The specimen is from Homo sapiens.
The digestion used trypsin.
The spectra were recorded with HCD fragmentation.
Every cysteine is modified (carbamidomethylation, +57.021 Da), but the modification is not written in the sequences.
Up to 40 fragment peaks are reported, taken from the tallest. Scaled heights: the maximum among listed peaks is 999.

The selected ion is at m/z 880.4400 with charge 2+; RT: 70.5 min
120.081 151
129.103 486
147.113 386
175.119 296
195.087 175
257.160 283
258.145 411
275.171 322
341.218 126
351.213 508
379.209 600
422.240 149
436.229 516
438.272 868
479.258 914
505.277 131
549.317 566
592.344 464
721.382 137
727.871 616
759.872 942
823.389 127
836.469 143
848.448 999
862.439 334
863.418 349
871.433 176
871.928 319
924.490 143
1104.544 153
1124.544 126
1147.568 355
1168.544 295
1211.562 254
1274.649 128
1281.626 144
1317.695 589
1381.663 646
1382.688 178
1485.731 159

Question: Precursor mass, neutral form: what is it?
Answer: 1758.865 Da [(m/z − 1.00728) × 2].

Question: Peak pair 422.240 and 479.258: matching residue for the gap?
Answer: That is a gap of 57.018, so it matches glycine (G) (residue mass 57.021).

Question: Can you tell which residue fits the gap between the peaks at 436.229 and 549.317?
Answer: The spacing of 113.088 matches leucine or isoleucine (L/I), whose residue mass is 113.084.

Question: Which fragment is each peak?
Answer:
147.113	y1
275.171	y2
422.240	y3
479.258	y4
592.344	y5
721.382	y6
1124.544	y9
1211.562	y10
1381.663	y12
759.872	y13 2+
379.209	b4
436.229	b5
549.317	b6
1168.544	b11
1281.626	b12
1485.731	b14
129.103	y1-H2O
257.160	y2-H2O
258.145	y2-NH3
1147.568	y10-CH4SO
727.871	y13-CH4SO 2+
1104.544	b11-CH4SO
1274.649	b13-CH4SO
351.213	a4
848.448	prec-CH4SO 2+
871.433	prec-H2O 2+
871.928	prec-NH3 2+
195.087	internal HG
120.081	imm. F

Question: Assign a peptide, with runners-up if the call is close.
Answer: AAVHGLSM[Oxidation]QQEIGFQK [99%]

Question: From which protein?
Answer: DNA polymerase epsilon catalytic subunit A (POLE, Q07864), residues 376 to 391.